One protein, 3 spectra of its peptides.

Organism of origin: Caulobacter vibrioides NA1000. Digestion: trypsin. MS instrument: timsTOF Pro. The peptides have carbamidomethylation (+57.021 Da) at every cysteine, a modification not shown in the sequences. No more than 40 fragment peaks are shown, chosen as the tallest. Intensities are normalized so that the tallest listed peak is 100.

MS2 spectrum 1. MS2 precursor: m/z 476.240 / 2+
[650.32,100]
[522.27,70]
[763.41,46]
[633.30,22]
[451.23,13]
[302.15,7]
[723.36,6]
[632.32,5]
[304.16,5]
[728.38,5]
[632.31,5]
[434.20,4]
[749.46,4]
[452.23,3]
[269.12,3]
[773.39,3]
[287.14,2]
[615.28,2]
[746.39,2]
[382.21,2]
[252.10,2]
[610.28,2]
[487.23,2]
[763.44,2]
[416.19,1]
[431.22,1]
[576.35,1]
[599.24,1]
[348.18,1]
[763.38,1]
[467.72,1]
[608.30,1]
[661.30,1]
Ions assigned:
287.14,y2-NH3
302.15,b3
304.16,y2
382.21,y6++
434.20,y3-NH3
451.23,y3
467.72,precursor-NH3++
522.27,y4
632.32,y5-H2O
633.30,y5-NH3
650.32,y5
746.39,y6-NH3
763.41,y6
What it could be:
  GMIQAFER (0.99)

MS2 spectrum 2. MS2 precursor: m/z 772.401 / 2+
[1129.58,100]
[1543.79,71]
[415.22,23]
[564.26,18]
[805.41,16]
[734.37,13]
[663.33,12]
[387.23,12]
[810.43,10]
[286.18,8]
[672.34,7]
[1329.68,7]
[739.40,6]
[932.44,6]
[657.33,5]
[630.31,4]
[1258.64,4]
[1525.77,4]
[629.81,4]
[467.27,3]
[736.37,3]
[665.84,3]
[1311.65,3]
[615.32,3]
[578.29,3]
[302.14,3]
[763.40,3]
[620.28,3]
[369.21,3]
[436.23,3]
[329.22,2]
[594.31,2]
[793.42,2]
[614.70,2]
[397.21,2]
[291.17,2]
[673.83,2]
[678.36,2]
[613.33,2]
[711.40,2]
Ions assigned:
286.18,b3
291.17,y3
387.23,a4
397.21,b4-H2O
415.22,b4
467.27,int. PNLAA
564.26,y6
629.81,y13++
630.31,y13++ M+1
663.33,y7
711.40,a7
734.37,y8
739.40,b7
763.40,precursor-H2O++
793.42,b8-NH3
805.41,y9
810.43,b8
1129.58,y12
1258.64,y13
1311.65,y14-H2O
1329.68,y14
1543.79,precursor
What it could be:
  TLAEPNLAAVSGESGK (0.99)

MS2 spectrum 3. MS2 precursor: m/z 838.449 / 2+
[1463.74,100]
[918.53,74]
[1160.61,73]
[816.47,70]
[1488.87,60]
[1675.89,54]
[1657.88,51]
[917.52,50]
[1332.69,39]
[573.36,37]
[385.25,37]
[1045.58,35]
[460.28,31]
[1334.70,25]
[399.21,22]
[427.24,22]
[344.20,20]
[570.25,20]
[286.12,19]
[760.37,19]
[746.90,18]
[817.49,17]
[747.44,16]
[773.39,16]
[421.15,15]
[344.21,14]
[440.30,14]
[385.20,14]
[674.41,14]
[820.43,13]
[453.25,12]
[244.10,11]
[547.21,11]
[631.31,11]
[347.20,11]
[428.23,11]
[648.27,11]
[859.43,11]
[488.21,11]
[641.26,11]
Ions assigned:
344.20,b3
427.24,b4-H2O
460.28,y4
573.36,y5
631.31,b6
674.41,y6
773.39,y15-NH3++
816.47,y8
917.52,y9
1045.58,y10
1160.61,y11
1332.69,y13
1463.74,y14
1675.89,precursor
What it could be:
  IVMTADQTAATLELAK (0.99)

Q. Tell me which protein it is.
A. Outer membrane pilus secretion channel CpaC (cpaC, A0A0H3CC36).

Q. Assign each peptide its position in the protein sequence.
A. IVMTADQTAATLELAK (77-92), GMIQAFER (333-340), TLAEPNLAAVSGESGK (346-361).

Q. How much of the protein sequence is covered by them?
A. In residues: 40 of 560, or 7%.